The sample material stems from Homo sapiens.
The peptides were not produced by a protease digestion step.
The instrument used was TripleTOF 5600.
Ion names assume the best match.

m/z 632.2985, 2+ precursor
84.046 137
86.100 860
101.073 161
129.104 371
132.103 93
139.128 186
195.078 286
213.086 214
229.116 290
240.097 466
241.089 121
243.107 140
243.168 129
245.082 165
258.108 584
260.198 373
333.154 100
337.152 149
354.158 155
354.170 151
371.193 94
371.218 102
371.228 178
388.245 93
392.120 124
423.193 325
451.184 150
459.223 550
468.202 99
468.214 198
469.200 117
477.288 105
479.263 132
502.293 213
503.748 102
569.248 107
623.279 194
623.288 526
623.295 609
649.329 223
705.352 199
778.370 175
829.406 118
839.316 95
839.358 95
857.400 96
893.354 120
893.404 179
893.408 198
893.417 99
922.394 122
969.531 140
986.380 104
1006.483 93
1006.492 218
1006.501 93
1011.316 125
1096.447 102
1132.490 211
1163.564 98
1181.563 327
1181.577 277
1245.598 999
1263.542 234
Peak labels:
132.103,y1
260.198,y2
502.293,y4
649.329,y5
778.370,y6
893.404,y7
1006.483,y8
503.748,y8²⁺
258.108,b2
371.193,b3
1132.490,b9
243.168,y2-NH3
371.228,y3-NH3
829.406,y7-CH4SO
240.097,b2-H2O
354.170,b3-NH3
468.214,b4-H2O
469.200,b4-NH3
986.380,b8-H2O
623.295,p-H2O²⁺
Interpretation: QEIDEM(+15.99)NQKL (confidence 0.99)
PTMs: oxidation on M6 | Matched intensity: 32% | Backbone bonds with an ion: 7 of 9 | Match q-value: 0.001 | Source protein: Histone-lysine N-methyltransferase SETMAR (SETMAR, Q53H47) | Protein positions: 561-570 | Order taken from the database: Q1-E2, N7-Q8